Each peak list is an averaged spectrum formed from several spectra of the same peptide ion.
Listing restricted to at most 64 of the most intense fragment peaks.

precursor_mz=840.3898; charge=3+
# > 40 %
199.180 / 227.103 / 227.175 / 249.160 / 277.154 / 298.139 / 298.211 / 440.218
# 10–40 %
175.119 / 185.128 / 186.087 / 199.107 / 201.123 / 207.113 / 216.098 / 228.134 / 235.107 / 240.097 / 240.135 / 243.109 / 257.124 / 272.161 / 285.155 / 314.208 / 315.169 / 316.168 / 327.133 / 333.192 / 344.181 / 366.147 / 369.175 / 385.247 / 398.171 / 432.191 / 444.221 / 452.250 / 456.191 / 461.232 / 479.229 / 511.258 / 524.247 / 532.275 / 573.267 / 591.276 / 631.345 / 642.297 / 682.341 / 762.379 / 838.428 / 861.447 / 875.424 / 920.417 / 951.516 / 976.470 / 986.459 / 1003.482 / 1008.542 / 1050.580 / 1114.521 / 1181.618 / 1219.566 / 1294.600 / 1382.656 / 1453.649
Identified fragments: y2 +WK = 333.192, y4 +EE = 591.276, y7 +GNI = 875.424, y8 +Q = 1003.482, y10 +YQ = 1294.600, b2 +LY = 277.154, b3 +Y = 440.218, b4 +A = 511.258, b5 +M = 642.297, y2-NH3 = 316.168, y3-H2O = 444.221, y4-H2O = 573.267, y8-NH3 = 986.459, y9-NH3 = 1114.521, a2 = 249.160, internal GNI = 285.155, internal PEA = 298.139, internal YAM = 366.147, internal PEAA = 369.175, internal YYA = 398.171
Putative IDs:
* LYYAMPEAASQYQQGNIEEWK (0.90)
PTMs: none
Elemental formula: C114H163N27O36S
Calculated monoisotopic mass: 2518.1475 Da
Backbone bonds with an ion: 9 of 20
Order not shown by the fragments: L1-Y2, P6-Q11, Y12-Q13, G15-I17, W20-K21

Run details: Biological source: Escherichia coli. Note that fragmentation was by HCD.